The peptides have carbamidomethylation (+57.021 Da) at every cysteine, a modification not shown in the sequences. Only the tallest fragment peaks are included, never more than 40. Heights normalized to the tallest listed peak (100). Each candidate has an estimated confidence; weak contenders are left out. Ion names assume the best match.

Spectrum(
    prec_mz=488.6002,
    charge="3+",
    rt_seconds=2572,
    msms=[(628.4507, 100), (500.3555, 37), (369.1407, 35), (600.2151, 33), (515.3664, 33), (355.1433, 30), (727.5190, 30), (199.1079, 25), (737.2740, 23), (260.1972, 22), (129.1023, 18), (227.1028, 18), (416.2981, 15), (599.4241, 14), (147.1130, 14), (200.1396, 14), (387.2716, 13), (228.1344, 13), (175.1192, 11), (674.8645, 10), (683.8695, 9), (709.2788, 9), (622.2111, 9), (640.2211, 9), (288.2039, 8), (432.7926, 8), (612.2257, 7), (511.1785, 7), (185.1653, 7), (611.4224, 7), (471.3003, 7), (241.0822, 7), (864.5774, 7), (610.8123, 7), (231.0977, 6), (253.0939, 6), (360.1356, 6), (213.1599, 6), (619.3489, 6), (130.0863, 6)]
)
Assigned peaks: 147.1130: y1, 416.2981: y3, 515.3664: y4, 628.4507: y5, 727.5190: y6, 864.5774: y7, 432.7926: y7++, 619.3489: y10++, 683.8695: y11++, 227.1028: b2, 600.2151: b5, 737.2740: b6, 369.1407: b6++, 129.1023: y1-H2O, 130.0863: y1-NH3, 200.1396: y3-NH3++, 611.4224: y5-NH3, 674.8645: y11-H2O++, 360.1356: b6-H2O++, 199.1079: a2, 709.2788: a6, 185.1653: int. VL-CO, 213.1599: int. VL, 253.0939: int. DH, 511.1785: int. EEDH
Candidates:
1. PEEEDHVLVLRK (high, 99%)
Mods: none; Calculated mass: 1462.7780 Da; Precursor mass error: +0.5 ppm; Bond coverage: 8 of 11; Protein match: Protein disulfide-isomerase (P4HB, P07237); Protein positions: 20-31; Observed mass: 1462.779 Da; Order not shown by the fragments: E3-D5, L10-R11

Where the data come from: The material is from Homo sapiens. The data were collected using HCD fragmentation.